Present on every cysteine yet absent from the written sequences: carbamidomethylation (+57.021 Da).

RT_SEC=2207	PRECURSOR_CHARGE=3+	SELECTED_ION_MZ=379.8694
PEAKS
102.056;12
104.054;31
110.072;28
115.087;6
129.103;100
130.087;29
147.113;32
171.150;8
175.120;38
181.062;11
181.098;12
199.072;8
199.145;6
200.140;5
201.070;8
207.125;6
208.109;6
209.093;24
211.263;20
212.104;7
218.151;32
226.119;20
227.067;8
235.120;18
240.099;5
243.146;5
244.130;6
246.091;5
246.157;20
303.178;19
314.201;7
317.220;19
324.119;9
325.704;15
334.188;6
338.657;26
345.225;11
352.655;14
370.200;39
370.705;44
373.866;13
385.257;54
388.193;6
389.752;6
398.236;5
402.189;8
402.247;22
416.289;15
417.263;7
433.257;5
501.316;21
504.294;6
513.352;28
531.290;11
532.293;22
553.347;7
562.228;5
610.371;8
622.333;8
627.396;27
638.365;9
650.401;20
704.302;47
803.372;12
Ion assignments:
- y1, 147.113
- y2, 218.151
- y3, 317.220
- y4, 416.289
- y5, 553.347
- y6, 650.401
- y6^2+, 325.704
- y7^2+, 389.752
- y1-H2O, 129.103
- y1-NH3, 130.087
- y2-H2O, 200.140
- b2-H2O, 227.067
- b6-H2O, 704.302
- b6-H2O^2+, 352.655
- b7-H2O, 803.372
- b7-H2O^2+, 402.189
- a1, 102.056
- prec-H2O^3+, 373.866
- int PHV, 334.188
- int PHVV, 433.257
- int PHVVA, 504.294
- Imm-H, 110.072
Candidates, best first:
- EDDKPHVVAK (99%)
PTMs: none | Formula: C49H80N14O17 | Monoisotopic mass: 1136.5826 Da | Mass error: +3.3 ppm | Matched intensity: 40% | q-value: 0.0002 | Protein: GTP:AMP phosphotransferase, mitochondrial (Ak3, Q9VGU6) | Species: Drosophila melanogaster | Observed mass: 1136.586 Da | Order not shown by the fragments: E1-D3

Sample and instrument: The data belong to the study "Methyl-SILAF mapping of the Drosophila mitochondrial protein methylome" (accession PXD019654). Sample: Drosophila melanogaster. The protein sample was treated with trypsin for digestion. Fragmentation mode: HCD.